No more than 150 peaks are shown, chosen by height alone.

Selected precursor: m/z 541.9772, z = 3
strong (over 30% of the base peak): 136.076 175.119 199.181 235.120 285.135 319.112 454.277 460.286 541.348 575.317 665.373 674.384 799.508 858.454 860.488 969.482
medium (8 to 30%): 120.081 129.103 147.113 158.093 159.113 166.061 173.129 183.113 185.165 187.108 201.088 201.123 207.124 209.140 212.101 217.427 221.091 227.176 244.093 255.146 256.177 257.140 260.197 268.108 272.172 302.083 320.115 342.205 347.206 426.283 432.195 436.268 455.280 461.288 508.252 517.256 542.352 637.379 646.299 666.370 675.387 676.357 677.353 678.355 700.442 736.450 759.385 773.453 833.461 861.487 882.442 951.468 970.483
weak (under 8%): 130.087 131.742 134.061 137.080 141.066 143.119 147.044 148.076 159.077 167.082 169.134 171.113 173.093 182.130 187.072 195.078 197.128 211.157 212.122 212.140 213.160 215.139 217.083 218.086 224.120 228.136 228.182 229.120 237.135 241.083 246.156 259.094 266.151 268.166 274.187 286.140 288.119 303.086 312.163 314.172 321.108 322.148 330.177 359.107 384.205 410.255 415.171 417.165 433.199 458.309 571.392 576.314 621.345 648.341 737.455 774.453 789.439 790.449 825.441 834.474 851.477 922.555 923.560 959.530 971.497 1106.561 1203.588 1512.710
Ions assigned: [(175.119, "y1"), (246.156, "y2"), (347.206, "y3"), (460.286, "y4"), (575.317, "y5"), (674.384, "y6"), (773.453, "y7"), (860.488, "y8"), (256.177, "b2"), (454.277, "b4"), (665.373, "b6"), (851.477, "b8"), (158.093, "y1-NH3"), (330.177, "y3-NH3"), (676.357, "y13-NH3²⁺"), (120.081, "b2-NH3²⁺"), (436.268, "b4-H2O"), (648.341, "b6-NH3"), (833.461, "b8-H2O"), (426.283, "a4"), (637.379, "a6"), (314.172, "internal VVD"), (455.280, "b4 13C"), (461.288, "y4 13C"), (675.387, "y6 13C"), (774.453, "y7 13C"), (861.487, "y8 13C")]
Top candidate: RVPTPNVSVVDLTAR (prob. 99%)
PTMs: none; Chemical formula: C70H122N22O22; Error: -0.4 ppm; Cleavages seen: 11 of 14; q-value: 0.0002; Measured neutral mass: 1622.910 Da; Termini: one end was not made by the enzyme; Residues the ladder does not order: R1-V2, P3-T4, P5-N6

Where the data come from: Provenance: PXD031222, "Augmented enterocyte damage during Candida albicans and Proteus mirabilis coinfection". Species listed for the study: Candida albicans and Proteus mirabilis HI4320. Sample details: strain: HI4320; medium: KBM cell culture medium; treatment: none (unconditioned medium); time: 5 h. Proteins were digested with trypsin. The data come from Q Exactive HF.